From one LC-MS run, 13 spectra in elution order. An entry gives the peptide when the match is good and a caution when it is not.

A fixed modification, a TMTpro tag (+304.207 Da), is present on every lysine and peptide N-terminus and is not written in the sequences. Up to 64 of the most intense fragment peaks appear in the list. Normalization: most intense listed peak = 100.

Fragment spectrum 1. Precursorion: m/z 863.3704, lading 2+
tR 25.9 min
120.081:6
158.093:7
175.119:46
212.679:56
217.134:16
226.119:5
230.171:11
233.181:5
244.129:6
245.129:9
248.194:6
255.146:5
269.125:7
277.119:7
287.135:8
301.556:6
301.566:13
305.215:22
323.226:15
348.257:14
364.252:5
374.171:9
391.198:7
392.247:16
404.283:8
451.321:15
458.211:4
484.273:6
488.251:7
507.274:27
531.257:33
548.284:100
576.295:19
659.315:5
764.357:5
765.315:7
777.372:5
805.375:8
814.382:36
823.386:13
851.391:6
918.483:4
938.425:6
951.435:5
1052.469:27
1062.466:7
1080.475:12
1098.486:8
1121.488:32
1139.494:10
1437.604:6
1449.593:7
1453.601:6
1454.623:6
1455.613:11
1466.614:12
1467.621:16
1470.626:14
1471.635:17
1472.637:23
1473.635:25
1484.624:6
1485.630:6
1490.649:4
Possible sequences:
#1 SDS[+79.9663]GGSSSEPFER (confident)
Cleavages seen: 8 of 12
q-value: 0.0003
Peak labels: 120.081 = F immonium; 158.093 = y1-NH3; 175.119 = y1; 217.134 = internal-PF-CO; 245.129 = internal-PF; 277.119 = internal-FE; 287.135 = y2-NH3; 305.215 = tag ion; 364.252 = a1; 374.171 = y6-NH3++; 392.247 = b1; 507.274 = b2; 531.257 = y4-NH3; 548.284 = y4; 576.295 = b3-H3PO4; 659.315 = y5-H2O; 764.357 = y6; 777.372 = b6-H3PO4; 814.382 = precursor-H3PO4++; 851.391 = y7; 938.425 = y8; 951.435 = b8-H3PO4; 1052.469 = y10; 1080.475 = b9-H3PO4; 1121.488 = y11-H3PO4

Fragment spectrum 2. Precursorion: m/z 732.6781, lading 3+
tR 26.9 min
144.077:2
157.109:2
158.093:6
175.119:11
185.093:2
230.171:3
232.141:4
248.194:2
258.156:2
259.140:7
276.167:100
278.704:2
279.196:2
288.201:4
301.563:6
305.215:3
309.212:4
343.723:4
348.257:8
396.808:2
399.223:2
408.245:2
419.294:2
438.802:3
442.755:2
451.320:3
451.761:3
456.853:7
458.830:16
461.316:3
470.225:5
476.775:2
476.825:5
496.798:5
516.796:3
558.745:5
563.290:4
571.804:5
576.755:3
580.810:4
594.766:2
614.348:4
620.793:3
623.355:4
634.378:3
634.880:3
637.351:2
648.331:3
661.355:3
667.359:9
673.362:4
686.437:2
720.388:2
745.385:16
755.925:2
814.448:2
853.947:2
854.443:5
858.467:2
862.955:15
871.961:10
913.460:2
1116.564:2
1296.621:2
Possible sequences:
#1 RRS[+79.9663]ES[+79.9663]SGNLPSVADTR (possible)
#2 RRS[+79.9663]ESS[+79.9663]GNLPSVADTR (possible)
Peak labels, taking the likeliest candidate: 157.109 = y1-H2O; 158.093 = y1-NH3; 175.119 = y1; 185.093 = internal-PS; 258.156 = y2-H2O; 259.140 = y2-NH3; 276.167 = y2; 305.215 = tag ion; 309.212 = b2++; 343.723 = b3-H3PO4++; 408.245 = b4-H3PO4++; 461.316 = b1; 470.225 = internal-PSVAD; 620.793 = b8-H3PO4++; 648.331 = y6; 686.437 = b3-H3PO4; 745.385 = y7; 858.467 = y8; 913.460 = b4; 1116.564 = y11

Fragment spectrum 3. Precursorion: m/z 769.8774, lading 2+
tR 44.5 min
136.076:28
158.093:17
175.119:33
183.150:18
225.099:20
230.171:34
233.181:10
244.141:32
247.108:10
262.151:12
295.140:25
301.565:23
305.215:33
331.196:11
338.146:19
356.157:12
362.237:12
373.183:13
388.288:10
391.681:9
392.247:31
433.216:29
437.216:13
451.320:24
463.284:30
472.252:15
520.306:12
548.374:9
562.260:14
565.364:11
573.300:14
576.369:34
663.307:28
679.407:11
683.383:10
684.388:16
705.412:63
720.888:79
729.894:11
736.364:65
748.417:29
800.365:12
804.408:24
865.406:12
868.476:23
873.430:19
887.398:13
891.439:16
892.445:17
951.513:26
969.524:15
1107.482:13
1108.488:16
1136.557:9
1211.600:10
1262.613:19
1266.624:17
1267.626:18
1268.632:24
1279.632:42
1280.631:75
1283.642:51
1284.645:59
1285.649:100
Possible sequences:
#1 GTIEYTVES[+79.9663]R (confident)
Cleavages seen: 7 of 9
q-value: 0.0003
Peak labels: 136.076 = Y immonium; 158.093 = y1-NH3; 175.119 = y1; 244.141 = y2-H3PO4; 305.215 = tag ion; 362.237 = b1; 373.183 = y3-H3PO4; 463.284 = b2; 472.252 = y4-H3PO4; 548.374 = a3; 573.300 = y5-H3PO4; 576.369 = b3; 705.412 = b4; 720.888 = precursor-H3PO4++; 736.364 = y6-H3PO4; 865.406 = y7-H3PO4; 868.476 = b5; 951.513 = b6-H2O; 969.524 = b6

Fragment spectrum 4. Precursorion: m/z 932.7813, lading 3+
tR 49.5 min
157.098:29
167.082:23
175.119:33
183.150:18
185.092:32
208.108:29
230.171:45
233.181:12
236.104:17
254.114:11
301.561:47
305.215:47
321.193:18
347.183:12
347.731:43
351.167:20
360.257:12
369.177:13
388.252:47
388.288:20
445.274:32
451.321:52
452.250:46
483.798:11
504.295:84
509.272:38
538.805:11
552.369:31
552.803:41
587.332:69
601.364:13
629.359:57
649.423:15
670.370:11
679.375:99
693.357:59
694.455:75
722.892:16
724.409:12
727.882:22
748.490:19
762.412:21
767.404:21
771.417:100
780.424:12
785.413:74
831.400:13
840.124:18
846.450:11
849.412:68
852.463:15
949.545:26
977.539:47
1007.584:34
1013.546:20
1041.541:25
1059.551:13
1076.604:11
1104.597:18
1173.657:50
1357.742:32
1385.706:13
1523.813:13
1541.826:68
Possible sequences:
#1 M[+15.9949]GPSSS[+79.9663]PIPSPSPS[+79.9663]PTDSKR (likely)
#2 M[+15.9949]GPSS[+79.9663]SPIPSPSPS[+79.9663]PTDSKR (unlikely)
Peak labels, taking the likeliest candidate: 157.098 = internal-PS-CO; 167.082 = internal-PS-H2O; 175.119 = y1; 185.092 = internal-PS; 305.215 = tag ion; 347.731 = y3++; 369.177 = internal-PSPS; 445.274 = b2-CH4SO; 452.250 = b1; 504.295 = y6++; 509.272 = b2; 538.805 = y7-H3PO4++; 587.332 = y8-H3PO4++; 629.359 = b4-CH4SO; 679.375 = y10-H3PO4++; 693.357 = b4; 694.455 = y3; 722.892 = y11-H3PO4++; 771.417 = y12-H3PO4++; 849.412 = b6-H3PO4; 1007.584 = y6; 1059.551 = b8-H3PO4; 1076.604 = y7-H3PO4; 1173.657 = y8-H3PO4; 1357.742 = y10-H3PO4; 1541.826 = y12-H3PO4

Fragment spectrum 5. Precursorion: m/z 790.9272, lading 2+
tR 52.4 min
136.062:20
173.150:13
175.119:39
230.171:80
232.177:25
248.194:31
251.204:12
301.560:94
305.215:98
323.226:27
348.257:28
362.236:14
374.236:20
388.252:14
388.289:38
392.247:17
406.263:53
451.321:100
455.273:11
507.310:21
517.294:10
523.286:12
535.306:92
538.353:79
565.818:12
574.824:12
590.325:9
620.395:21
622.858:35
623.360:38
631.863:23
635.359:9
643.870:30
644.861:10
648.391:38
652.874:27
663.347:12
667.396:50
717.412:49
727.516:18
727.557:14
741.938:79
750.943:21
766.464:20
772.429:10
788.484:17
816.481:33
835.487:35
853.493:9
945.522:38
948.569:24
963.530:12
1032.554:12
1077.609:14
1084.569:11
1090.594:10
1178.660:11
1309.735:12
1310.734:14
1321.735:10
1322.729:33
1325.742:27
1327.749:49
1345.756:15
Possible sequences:
#1 TEIS[+79.9663]VESK (confident)
Cleavages seen: 7 of 7
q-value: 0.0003
Peak labels: 305.215 = tag ion; 406.263 = b1; 451.321 = y1; 507.310 = a2; 517.294 = b2-H2O; 535.306 = b2; 538.353 = y2; 620.395 = a3; 648.391 = b3; 667.396 = y3; 717.412 = b4-H3PO4; 741.938 = precursor-H3PO4++; 766.464 = y4; 816.481 = b5-H3PO4; 835.487 = y5-H3PO4; 945.522 = b6-H3PO4; 948.569 = y6-H3PO4; 1032.554 = b7-H3PO4; 1077.609 = y7-H3PO4

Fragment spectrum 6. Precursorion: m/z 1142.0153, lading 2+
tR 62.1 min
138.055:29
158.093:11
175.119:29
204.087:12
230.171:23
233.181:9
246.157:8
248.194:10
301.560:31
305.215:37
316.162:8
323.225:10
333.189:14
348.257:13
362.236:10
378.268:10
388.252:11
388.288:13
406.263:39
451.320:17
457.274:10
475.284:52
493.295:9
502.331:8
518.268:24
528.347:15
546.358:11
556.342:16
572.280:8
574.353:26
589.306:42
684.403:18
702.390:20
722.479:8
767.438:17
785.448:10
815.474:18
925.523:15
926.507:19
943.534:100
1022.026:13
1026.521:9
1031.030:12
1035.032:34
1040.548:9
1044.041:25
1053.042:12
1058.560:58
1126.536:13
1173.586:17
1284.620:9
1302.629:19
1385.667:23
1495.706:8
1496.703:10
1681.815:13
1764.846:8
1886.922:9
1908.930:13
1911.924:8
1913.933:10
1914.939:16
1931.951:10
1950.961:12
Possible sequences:
#1 TS[+79.9663]VQT[+79.9663]EDDQLIAGQSAR (probable)
#2 T[+79.9663]SVQT[+79.9663]EDDQLIAGQSAR (unlikely)
Cleavages seen: 12 of 16
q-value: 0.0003
Peak labels, taking the likeliest candidate: 158.093 = y1-NH3; 175.119 = y1; 246.157 = y2; 305.215 = tag ion; 316.162 = y3-NH3; 333.189 = y3; 378.268 = a1; 406.263 = b1; 475.284 = b2-H3PO4; 518.268 = y5; 572.280 = y6-NH3; 574.353 = b3-H3PO4; 589.306 = y6; 702.390 = y7; 815.474 = y8; 925.523 = y9-H2O; 926.507 = y9-NH3; 943.534 = y9; 1040.548 = y10-H2O; 1058.560 = y10; 1173.586 = y11; 1284.620 = y12-H2O; 1302.629 = y12; 1385.667 = y13-H3PO4

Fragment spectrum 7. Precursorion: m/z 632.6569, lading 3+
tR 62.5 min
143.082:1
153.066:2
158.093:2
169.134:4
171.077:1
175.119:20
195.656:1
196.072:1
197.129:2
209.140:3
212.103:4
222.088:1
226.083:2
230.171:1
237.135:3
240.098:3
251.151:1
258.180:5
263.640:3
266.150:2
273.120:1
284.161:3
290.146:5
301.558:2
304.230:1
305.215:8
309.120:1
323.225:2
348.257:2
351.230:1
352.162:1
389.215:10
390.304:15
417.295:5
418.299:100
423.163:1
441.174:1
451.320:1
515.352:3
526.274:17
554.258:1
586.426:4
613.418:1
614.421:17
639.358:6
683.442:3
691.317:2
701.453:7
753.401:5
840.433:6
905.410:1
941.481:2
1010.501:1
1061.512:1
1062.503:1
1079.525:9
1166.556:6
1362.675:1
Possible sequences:
#1 LPVSSS[+79.9663]TSNLHVDR (likely)
#2 LPVSS[+79.9663]STSNLHVDR (unlikely)
Peak labels, taking the likeliest candidate: 158.093 = y1-NH3; 169.134 = internal-PV-CO; 175.119 = y1; 197.129 = internal-PV; 209.140 = internal-HV-CO; 237.135 = internal-HV; 251.151 = internal-LH; 263.640 = y4++; 266.150 = internal-PVS-H2O; 273.120 = y2-NH3; 284.161 = internal-PVS; 290.146 = y2; 305.215 = tag ion; 352.162 = internal-HVD; 389.215 = y3; 390.304 = a1; 418.299 = b1; 515.352 = b2; 526.274 = y4; 586.426 = a3; 614.421 = b3; 639.358 = y5; 683.442 = b4-H2O; 701.453 = b4; 753.401 = y6; 840.433 = y7; 941.481 = y8; 1010.501 = y9-H3PO4

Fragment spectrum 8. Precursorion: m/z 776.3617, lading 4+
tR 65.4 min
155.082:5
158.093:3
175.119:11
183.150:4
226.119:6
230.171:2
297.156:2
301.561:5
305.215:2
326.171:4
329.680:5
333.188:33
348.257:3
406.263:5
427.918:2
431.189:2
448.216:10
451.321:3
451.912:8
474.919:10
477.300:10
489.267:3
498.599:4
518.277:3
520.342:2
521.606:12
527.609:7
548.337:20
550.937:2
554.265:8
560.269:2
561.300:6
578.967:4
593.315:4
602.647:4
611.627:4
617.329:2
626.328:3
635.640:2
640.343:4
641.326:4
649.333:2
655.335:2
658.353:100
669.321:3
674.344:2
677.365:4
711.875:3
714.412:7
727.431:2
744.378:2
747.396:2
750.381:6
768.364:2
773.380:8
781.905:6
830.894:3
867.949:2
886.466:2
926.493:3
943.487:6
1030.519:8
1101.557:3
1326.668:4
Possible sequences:
#1 TAAPS[+79.9663]PDRRDSAS[+79.9663]PGAASGLDPLDSAR (likely)
#2 TAAPS[+79.9663]PDRRDS[+79.9663]ASPGAASGLDPLDSAR (unlikely)
Peak labels, taking the likeliest candidate: 155.082 = internal-PG; 158.093 = y1-NH3; 175.119 = y1; 226.119 = internal-PGA; 297.156 = internal-PGAA; 305.215 = tag ion; 326.171 = internal-LDP; 329.680 = y6++; 333.188 = y3; 406.263 = b1; 431.189 = y4-NH3; 448.216 = y4; 477.300 = b2; 520.342 = a3; 548.337 = b3; 561.300 = y5; 640.343 = y6-H2O; 641.326 = y6-NH3; 658.353 = y6; 677.365 = b10-H3PO4++; 714.412 = b5-H3PO4; 773.380 = y7; 886.466 = y8; 926.493 = b7-H3PO4; 943.487 = y9; 1030.519 = y10; 1101.557 = y11; 1326.668 = y14

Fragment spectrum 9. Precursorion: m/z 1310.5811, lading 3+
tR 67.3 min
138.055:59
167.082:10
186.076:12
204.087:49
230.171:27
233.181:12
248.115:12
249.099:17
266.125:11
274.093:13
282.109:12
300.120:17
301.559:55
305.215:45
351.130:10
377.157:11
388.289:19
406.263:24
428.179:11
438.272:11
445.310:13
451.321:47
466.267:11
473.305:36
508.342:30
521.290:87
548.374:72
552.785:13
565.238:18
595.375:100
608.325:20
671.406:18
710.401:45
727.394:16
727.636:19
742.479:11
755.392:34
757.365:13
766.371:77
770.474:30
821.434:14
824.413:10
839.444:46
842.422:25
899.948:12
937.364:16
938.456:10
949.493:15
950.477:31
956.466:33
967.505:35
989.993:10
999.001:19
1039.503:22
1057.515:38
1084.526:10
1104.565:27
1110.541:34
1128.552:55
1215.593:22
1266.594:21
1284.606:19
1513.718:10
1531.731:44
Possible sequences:
#1 TDSFSNTASS[+79.9663]PDATS[+79.9663]PTGPLPSDQHQEDSGK (possible)
#2 TDSFSNTAS[+79.9663]SPDATS[+79.9663]PTGPLPSDQHQEDSGK (unlikely)
#3 TDSFSNTASS[+79.9663]PDAT[+79.9663]SPTGPLPSDQHQEDSGK (unlikely)
#4 TDSFSNTASSPDAT[+79.9663]S[+79.9663]PTGPLPSDQHQEDSGK (unlikely)
Peak labels, taking the likeliest candidate: 266.125 = internal-QH; 282.109 = internal-PSD-H2O; 300.120 = internal-PSD; 305.215 = tag ion; 406.263 = b1; 428.179 = internal-PSDQ; 451.321 = y1; 466.267 = internal-PTGPL; 508.342 = y2; 521.290 = b2; 552.785 = y7++; 565.238 = internal-PSDQH; 595.375 = y3; 608.325 = b3; 710.401 = y4; 727.394 = a4; 755.392 = b4; 757.365 = y11-H2O++; 766.371 = y11++; 821.434 = y5-H2O; 824.413 = b5-H2O; 839.444 = y5; 842.422 = b5; 899.948 = y14++; 938.456 = b6-H2O; 949.493 = y6-H2O; 950.477 = y15++; 956.466 = b6; 967.505 = y6; 989.993 = y16-H2O++; 999.001 = y16++; 1039.503 = b7-H2O; 1057.515 = b7; 1104.565 = y7; 1110.541 = b8-H2O; 1128.552 = b8; 1215.593 = b9; 1284.606 = b10-H3PO4; 1513.718 = y11-H2O; 1531.731 = y11

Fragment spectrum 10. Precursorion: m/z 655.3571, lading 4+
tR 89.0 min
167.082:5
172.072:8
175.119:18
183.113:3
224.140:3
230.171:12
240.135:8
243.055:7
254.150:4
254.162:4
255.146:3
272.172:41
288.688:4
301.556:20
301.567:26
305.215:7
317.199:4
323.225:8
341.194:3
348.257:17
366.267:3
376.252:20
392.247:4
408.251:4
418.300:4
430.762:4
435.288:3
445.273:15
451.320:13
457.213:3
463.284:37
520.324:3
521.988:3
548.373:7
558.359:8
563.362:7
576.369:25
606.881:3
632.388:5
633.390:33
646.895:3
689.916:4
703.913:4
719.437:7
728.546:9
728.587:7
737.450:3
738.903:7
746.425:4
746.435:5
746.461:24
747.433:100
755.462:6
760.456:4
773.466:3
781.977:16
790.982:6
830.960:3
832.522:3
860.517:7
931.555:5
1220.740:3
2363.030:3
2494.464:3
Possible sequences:
#1 ASIGNIALS[+79.9663]PSPVRKS[+79.9663]PR (probable)
#2 ASIGNIALSPS[+79.9663]PVRKS[+79.9663]PR (unlikely)
Cleavages seen: 9 of 17
Peak labels, taking the likeliest candidate: 172.072 = internal-GN; 175.119 = y1; 254.162 = y2-H2O; 255.146 = y2-NH3; 272.172 = y2; 305.215 = tag ion; 341.194 = y3-H3PO4; 348.257 = a1; 376.252 = b1; 435.288 = a2; 445.273 = b2-H2O; 463.284 = b2; 548.373 = a3; 558.359 = b3-H2O; 563.362 = y7-H3PO4++; 576.369 = b3; 606.881 = y8-H3PO4++; 633.390 = b4; 719.437 = a5; 738.903 = y10-H3PO4++; 747.433 = b5; 830.960 = y12-H3PO4++; 832.522 = a6; 860.517 = b6; 931.555 = b7

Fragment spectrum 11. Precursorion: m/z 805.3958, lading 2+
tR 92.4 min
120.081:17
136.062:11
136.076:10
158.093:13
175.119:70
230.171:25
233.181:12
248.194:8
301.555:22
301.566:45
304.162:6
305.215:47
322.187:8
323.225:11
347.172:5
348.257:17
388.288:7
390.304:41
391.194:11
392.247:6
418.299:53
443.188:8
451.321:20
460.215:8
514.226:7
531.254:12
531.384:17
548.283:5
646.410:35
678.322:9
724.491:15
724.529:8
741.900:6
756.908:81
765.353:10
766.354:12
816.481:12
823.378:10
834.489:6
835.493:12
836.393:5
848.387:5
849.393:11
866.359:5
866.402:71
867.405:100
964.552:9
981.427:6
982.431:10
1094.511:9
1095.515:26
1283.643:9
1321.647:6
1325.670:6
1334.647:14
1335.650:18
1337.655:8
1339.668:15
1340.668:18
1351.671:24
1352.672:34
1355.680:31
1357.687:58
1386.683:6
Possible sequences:
#1 LLDTSFAS[+79.9663]SER (probable)
#2 LLDTSFASS[+79.9663]ER (unlikely)
Cleavages seen: 7 of 10
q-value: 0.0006
Peak labels, taking the likeliest candidate: 120.081 = F immonium; 158.093 = y1-NH3; 175.119 = y1; 304.162 = y2; 305.215 = tag ion; 390.304 = a1; 391.194 = y3; 418.299 = b1; 460.215 = y4-H3PO4; 531.254 = y5-H3PO4; 531.384 = b2; 646.410 = b3; 678.322 = y6-H3PO4; 765.353 = y7-H3PO4; 816.481 = b5-H2O; 834.489 = b5; 866.402 = y8-H3PO4; 981.427 = y9-H3PO4; 1094.511 = y10-H3PO4

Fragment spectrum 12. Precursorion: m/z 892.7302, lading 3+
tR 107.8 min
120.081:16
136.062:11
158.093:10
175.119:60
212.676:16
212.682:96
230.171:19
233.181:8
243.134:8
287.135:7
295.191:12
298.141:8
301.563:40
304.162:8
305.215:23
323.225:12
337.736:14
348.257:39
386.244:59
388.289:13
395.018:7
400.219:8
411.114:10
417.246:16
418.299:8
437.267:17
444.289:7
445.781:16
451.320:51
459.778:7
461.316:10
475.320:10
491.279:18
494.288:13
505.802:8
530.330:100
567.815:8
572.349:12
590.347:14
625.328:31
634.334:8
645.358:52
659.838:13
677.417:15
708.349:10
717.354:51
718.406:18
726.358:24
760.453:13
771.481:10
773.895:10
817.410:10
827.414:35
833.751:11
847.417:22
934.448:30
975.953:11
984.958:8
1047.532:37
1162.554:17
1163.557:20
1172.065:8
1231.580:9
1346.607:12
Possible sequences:
#1 RQLS[+79.9663]FSEDS[+79.9663]DLSSDDILER (confident)
Cleavages seen: 11 of 18
Peak labels: 120.081 = F immonium; 158.093 = y1-NH3; 175.119 = y1; 243.134 = internal-LE; 287.135 = y2-NH3; 295.191 = b2++; 304.162 = y2; 305.215 = tag ion; 386.244 = b4-H3PO4++; 400.219 = y3-NH3; 417.246 = y3; 459.778 = b5-H3PO4++; 461.316 = b1; 530.330 = y4; 567.815 = b7-H3PO4++; 572.349 = b2-NH3; 625.328 = b8-H3PO4++; 645.358 = y5; 771.481 = b4-H3PO4; 847.417 = y7; 934.448 = y8; 1047.532 = y9; 1162.554 = y10; 1163.557 = y10 13C; 1231.580 = y11-H3PO4; 1346.607 = y12-H3PO4

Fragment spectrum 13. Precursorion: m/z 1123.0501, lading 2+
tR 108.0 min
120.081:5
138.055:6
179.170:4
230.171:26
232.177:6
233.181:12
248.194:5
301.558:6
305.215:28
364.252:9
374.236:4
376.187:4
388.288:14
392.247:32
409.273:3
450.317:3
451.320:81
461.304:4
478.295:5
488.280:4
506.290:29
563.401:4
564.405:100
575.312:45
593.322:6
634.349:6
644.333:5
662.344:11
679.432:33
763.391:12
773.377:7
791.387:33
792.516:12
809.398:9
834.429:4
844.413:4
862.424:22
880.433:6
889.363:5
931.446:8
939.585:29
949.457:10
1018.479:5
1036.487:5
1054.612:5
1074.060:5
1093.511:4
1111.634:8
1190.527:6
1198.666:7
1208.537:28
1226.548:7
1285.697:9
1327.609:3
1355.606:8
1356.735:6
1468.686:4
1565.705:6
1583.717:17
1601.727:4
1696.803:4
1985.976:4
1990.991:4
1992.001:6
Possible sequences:
#1 SNSS[+79.9663]EASSGDFLDLK (likely)
#2 SNS[+79.9663]SEASSGDFLDLK (unlikely)
Peak labels, taking the likeliest candidate: 120.081 = F immonium; 305.215 = tag ion; 364.252 = a1; 376.187 = internal-DFL; 392.247 = b1; 451.320 = y1; 478.295 = a2; 488.280 = b2-H2O; 506.290 = b2; 564.405 = y2; 575.312 = b3-H2O; 593.322 = b3; 634.349 = y9-H2O++; 662.344 = b4-H3PO4; 679.432 = y3; 791.387 = b5-H3PO4; 792.516 = y4; 862.424 = b6-H3PO4; 889.363 = b5; 939.585 = y5; 949.457 = b7-H3PO4; 1036.487 = b8-H3PO4; 1054.612 = y6; 1074.060 = precursor-H3PO4++; 1093.511 = b9-H3PO4; 1111.634 = y7; 1198.666 = y8; 1208.537 = b10-H3PO4; 1285.697 = y9; 1355.606 = b11-H3PO4; 1356.735 = y10; 1468.686 = b12-H3PO4; 1583.717 = b13-H3PO4; 1696.803 = b14-H3PO4

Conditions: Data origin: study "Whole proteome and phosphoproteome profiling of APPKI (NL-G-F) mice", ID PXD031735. Sample: Mus musculus. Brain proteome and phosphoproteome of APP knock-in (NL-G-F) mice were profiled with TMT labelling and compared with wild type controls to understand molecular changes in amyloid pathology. Conditions of this sample: material: brain. Cleavage enzyme: trypsin. These are HCD spectra acquired on Q Exactive HF.